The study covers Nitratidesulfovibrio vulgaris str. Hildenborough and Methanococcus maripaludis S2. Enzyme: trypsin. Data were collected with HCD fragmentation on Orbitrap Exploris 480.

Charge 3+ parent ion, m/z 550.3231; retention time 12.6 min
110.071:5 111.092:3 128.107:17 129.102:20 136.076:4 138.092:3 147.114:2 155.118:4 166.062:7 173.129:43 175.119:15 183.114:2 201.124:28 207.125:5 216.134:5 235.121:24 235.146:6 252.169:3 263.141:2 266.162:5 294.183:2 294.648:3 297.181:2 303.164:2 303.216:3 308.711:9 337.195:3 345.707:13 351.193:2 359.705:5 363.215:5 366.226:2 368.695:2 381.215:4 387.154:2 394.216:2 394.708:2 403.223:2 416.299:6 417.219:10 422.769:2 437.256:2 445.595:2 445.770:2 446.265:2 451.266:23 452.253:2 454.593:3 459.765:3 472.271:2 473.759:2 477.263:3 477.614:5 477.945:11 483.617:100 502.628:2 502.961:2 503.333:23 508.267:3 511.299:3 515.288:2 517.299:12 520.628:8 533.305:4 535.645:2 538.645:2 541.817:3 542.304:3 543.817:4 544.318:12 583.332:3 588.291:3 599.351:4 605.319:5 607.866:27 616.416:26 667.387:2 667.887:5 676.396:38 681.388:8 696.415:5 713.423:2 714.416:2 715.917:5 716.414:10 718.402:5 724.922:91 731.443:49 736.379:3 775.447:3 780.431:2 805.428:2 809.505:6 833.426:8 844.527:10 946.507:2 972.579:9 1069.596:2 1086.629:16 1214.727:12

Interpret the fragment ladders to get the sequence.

Since the precursor at m/z 550.3231 has charge 3+, its neutral mass is 1647.947 Da.

y ladder as read from the C-terminus, with water plus a proton (19.018) as the base:
y1 175.119: +156.101 = R
y2 303.216: +128.097 = K
y3 416.299: +113.083 = L/I
y4 503.333: +87.034 = S
y5 616.416: +113.083 = L/I
y6 731.443: +115.027 = D
y7 844.527: +113.084 = L/I
y8 972.579: +128.052 = Q
y9 1086.629: +114.050 = N
y10 1214.727: +128.098 = K
Remainder from the last y ion to MH+: 434.23 = residues not identified by this step

b ions, from the N-terminus, starting at a proton (1.007):
b2 201.124: +200.117 = possibly L/I + S, or T + V (order not shown)
b 805.428: +604.304 = residues not identified by this step

Between the cleavages of b 201.124 and y 1214.727, by the precursor mass: 234.11 = possibly A + Y, or F + S, or H + P (order not shown)

So far the sequence reads <200.117><234.11>KNQLDLSLKR, with masses in place of the unread parts. I and L are not distinguished.

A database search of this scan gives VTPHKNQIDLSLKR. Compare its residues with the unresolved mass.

200.117 Da is VT, whose residues add up to 200.116.
234.11 Da is PH, whose residues add up to 234.112.
Calculated mass 1647.942 Da; observed 1647.947 Da.

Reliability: 99%
Fragment ions: 110.07 is imm H, 173.13 is a2, 175.12 is y1, 183.11 is b2-H2O, 201.12 is b2, 207.13 is internal PH-CO, 235.12 is internal PH, 252.17 is y4^2+, 266.16 is internal HK, 303.22 is y2, 308.71 is y5^2+, 363.22 is internal PHK, 366.23 is y6^2+, 394.22 is b7-H2O^2+, 394.71 is b7-NH3^2+, 403.22 is b7^2+, 416.30 is y3, 422.77 is y7^2+, 451.27 is y11^3+, 459.77 is b8^2+, 483.62 is y12^3+, 503.33 is y4, 508.27 is b9-H2O^2+, 517.30 is y13^3+, 543.82 is y9^2+, 544.32 is precursor-H2O^3+, 599.35 is y10-NH3^2+, 605.32 is internal PHKNQ, 607.87 is y10^2+, 616.42 is y5, 667.39 is y11-H2O^2+, 667.89 is y11-NH3^2+, 676.40 is y11^2+, 714.42 is y6-NH3, 715.92 is y12-H2O^2+, 716.41 is y12-NH3^2+, 718.40 is internal PHKNQI, 724.92 is y12^2+, 731.44 is y6, 775.45 is y13^2+, 805.43 is b7, 844.53 is y7, 972.58 is y8, 1069.60 is y9-NH3, 1086.63 is y9, 1214.73 is y10